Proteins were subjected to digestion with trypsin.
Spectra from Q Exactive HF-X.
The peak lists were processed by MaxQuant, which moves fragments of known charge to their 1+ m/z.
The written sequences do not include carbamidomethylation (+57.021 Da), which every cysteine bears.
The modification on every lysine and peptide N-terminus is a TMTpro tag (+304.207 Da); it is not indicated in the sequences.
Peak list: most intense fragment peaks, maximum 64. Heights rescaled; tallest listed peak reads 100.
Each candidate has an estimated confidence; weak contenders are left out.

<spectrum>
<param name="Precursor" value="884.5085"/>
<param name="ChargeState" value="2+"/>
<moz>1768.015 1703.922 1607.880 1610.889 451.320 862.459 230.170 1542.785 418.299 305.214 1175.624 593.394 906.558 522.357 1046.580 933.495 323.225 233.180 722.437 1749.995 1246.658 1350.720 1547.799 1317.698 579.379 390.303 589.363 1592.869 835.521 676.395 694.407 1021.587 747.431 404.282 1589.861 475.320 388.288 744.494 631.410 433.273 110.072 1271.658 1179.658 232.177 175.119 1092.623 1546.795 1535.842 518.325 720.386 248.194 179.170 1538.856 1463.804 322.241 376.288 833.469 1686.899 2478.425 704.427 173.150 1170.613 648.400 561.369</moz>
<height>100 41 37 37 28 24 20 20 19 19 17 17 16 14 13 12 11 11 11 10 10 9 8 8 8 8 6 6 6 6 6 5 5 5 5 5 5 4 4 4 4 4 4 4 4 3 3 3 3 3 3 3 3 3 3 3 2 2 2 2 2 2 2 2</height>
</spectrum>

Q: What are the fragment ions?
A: 451.320: y1, 522.357: y2, 593.394: y3, 722.437: y4, 835.521: y5, 906.558: y6, 1021.587: y7, 1092.623: y8, 1179.658: y9, 1350.720: y11, 418.299: b1, 475.320: b2, 589.363: b3, 676.395: b4, 747.431: b5, 862.459: b6, 933.495: b7, 1046.580: b8, 1175.624: b9, 1246.658: b10, 1317.698: b11, 704.427: y4-H2O, 390.303: a1, 561.369: a3, 648.400: a4, 1768.015: p, 305.214: cleaved tag

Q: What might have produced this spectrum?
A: LGNSADALEAAK
How sure: 0.99

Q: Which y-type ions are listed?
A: y1, y2, y3, y4, y5, y6, y7, y8, y9 and y11.